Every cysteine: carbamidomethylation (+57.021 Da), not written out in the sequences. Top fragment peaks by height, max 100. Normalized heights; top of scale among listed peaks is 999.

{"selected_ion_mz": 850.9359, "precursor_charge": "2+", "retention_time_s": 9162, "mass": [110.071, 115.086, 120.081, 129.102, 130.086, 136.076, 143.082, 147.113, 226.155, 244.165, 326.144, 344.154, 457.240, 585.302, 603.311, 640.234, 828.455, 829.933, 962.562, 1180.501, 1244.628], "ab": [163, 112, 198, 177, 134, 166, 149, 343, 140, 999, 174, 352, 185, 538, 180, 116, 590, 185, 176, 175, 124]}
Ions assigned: {"a1": 115.086, "immonium F": 120.081, "y1-H2O": 129.102, "y1-NH3": 130.086, "b1": 143.082, "y1": 147.113, "y2-H2O": 226.155, "y2": 244.165, "b3-H2O": 326.144, "b3": 344.154, "b4": 457.240, "y5-H2O": 585.302, "y5": 603.311, "y7": 828.455, "y11": 1244.628}
Sequence: [+43.0058]-VSNIMGIDPKPFDPK - good
Intensity explained: 82%
Cleavages seen: 7 of 14
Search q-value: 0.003
Neutral mass: 1699.857 Da
Stretches of unproven order: S2-N3, M5-D8, P9-K10, P11-D13

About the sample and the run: The proteins had been digested by trypsin. Acquired on Q Exactive.